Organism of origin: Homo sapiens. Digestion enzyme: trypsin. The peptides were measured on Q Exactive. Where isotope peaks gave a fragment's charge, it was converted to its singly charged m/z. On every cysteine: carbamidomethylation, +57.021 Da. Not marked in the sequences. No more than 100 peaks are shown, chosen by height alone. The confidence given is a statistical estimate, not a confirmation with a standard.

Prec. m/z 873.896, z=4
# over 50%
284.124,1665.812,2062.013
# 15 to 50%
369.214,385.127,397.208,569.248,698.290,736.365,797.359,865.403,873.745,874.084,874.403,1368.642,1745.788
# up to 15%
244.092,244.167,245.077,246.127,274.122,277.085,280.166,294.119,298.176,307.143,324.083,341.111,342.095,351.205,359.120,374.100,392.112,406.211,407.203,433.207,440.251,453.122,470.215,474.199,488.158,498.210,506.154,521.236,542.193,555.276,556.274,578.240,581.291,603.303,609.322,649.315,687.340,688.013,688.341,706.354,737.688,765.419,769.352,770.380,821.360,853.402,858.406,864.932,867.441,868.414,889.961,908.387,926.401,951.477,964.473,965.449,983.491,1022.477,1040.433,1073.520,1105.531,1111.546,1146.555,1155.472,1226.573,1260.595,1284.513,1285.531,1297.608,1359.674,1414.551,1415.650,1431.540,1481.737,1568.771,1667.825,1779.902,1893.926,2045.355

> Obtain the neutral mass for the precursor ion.
Taking the proton mass 1.00728 off the m/z and then multiplying by 4 gives 3491.555 Da.

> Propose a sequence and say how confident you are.
SHCIAEVENDEM[+15.9949]PADLPSLAADFVESKDVCK
Match confidence: firm, 99%

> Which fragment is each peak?
y15 (1665.812) | y19 (2062.013) | int PAD (284.124) | b6 (698.290) | b7 (797.359) | int PSLA (369.214) | y12 (1368.642) | int PADL (397.208) | b5 (569.248) | b3 (385.127) | y7 (865.403) | y6 (736.365) | y11 (1297.608) | b8 (926.401) | y2 (307.143) | y10 (1226.573) | b4 (498.210) | y17 (1893.926) | int END (359.120) | y16++ (889.961) | int EM[+15.9949] (277.085) | b10 (1155.472) | y9 (1111.546) | y8 (964.473) | b11 (1284.513) | y3 (406.211) | y19+++ (688.013) | y9++ (556.274) | int DE (245.077) | y19+++ iso1 (688.341) | y4 (521.236) | int END-H2O (341.111) | int DEM[+15.9949]-H2O (374.100) | y14 (1568.771) | int LPS (298.176) | b10++ (578.240) | int DEM[+15.9949] (392.112) | int CIAE (474.199) | b9 (1040.433) | int PSLAAD (555.276) | y11++ (649.315) | b12 (1431.540) | int EN (244.092) | int LPS-H2O (280.166) | int NDEM[+15.9949] (506.154) | y13 (1481.737) | int CI (274.122) | b8-H2O (908.387) | y6+++ (246.127) | int PSLAA (440.251) | int ENDE (488.158) | a4 (470.215) | int PADLPS (581.291) | y7++ (433.207)